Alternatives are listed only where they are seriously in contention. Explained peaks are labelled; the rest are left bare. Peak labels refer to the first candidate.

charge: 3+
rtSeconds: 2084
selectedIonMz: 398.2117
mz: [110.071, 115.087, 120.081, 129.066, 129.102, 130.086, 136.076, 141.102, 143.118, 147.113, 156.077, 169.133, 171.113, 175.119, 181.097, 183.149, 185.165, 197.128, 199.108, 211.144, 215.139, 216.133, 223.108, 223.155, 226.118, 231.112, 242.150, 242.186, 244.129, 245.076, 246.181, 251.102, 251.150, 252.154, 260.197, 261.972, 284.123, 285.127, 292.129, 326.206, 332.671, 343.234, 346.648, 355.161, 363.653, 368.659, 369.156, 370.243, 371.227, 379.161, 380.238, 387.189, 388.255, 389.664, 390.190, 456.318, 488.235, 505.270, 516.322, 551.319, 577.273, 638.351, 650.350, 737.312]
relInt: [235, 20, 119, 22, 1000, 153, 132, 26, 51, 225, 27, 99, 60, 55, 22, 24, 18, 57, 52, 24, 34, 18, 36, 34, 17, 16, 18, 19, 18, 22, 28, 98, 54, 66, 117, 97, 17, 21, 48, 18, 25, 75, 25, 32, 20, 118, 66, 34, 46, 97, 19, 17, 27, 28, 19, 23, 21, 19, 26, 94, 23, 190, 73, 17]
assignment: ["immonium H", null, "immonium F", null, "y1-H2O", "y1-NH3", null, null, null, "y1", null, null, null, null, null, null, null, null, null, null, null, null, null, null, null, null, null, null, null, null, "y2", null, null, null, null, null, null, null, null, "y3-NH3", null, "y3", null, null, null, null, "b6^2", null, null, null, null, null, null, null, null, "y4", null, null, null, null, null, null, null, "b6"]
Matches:
1. NNHFSHLPVK (prob. 55%)
2. KLTEM(+15.99)EGQLK (prob. 10%)
Different peptides fit this precursor.
Precursor neutral mass: 1191.613 Da

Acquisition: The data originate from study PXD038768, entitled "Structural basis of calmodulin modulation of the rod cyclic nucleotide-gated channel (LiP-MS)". Species: Bos taurus. Conditions of this sample: material: rod outer segment membranes. Digestion protease: trypsin. Acquisition details: instrument Orbitrap Exploris 480, fragmentation HCD.